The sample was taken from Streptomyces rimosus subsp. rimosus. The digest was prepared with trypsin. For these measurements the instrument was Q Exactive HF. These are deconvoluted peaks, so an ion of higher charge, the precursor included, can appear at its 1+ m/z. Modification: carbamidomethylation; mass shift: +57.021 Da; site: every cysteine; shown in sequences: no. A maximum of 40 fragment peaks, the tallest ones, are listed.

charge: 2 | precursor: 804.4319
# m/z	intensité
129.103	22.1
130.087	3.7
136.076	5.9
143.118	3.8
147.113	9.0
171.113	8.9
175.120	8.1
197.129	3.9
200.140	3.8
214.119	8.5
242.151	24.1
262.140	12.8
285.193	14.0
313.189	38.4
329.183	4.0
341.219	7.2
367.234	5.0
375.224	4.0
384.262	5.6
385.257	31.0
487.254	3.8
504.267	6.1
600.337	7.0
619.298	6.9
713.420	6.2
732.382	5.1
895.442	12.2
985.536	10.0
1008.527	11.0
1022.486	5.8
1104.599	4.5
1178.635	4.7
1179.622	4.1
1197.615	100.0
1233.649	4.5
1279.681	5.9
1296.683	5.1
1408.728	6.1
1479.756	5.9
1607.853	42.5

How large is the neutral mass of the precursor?
1606.849 Da, the result of (m/z minus 1.00728) times 2.

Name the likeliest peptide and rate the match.
KAETGIIYIDEIDK (confidence 0.99)

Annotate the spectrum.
[(147.113, "y1"), (262.140, "y2"), (375.224, "y3"), (504.267, "y4"), (619.298, "y5"), (732.382, "y6"), (895.442, "y7"), (1008.527, "y8"), (1178.635, "y10"), (1279.681, "y11"), (1408.728, "y12"), (1479.756, "y13"), (200.140, "b2"), (329.183, "b3"), (487.254, "b5"), (600.337, "b6"), (713.420, "b7"), (1104.599, "b10"), (1233.649, "b11"), (129.103, "y1-18"), (130.087, "y1-17"), (1607.853, "precursor"), (136.076, "imm Y")]

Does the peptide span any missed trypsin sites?
1 (after K1).